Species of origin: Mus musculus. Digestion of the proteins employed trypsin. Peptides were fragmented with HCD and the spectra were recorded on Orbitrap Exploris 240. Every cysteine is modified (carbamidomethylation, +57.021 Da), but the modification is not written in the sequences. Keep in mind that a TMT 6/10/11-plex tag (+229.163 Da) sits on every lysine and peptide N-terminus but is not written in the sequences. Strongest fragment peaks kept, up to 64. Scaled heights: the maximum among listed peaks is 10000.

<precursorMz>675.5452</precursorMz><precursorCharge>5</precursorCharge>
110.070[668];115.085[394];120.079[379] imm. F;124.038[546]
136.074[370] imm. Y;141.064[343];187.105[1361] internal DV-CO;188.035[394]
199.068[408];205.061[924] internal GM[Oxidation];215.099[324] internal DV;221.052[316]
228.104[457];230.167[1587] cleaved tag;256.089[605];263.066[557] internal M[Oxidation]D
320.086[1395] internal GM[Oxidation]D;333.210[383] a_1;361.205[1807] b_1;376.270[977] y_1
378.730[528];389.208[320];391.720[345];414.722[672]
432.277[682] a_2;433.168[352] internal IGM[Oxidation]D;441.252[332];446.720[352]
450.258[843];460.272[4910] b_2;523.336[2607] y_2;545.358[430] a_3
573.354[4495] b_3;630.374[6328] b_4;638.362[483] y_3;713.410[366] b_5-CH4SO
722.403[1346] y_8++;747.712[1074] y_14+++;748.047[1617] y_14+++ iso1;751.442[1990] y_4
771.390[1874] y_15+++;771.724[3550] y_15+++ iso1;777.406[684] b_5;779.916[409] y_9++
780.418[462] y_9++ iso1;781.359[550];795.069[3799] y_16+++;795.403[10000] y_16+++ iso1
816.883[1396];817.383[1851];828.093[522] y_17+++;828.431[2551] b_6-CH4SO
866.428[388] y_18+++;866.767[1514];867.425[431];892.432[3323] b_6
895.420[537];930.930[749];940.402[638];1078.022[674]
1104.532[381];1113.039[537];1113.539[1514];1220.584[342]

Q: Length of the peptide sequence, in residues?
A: 23 residues.

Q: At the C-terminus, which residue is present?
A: K, that is, lysine.

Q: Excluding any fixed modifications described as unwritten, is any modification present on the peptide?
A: Yes, namely oxidation on M5.

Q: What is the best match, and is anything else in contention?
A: MVIGM[Oxidation]DVAASEFYRDGKYDLDFK
ID confidence: confident

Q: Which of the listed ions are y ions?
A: y1, y2, y3, y4, y8, y9, y14, y15, y16, y17 and y18.

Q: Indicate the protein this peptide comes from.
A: Gamma-enolase (Eno2, P17183), residues 240 to 262.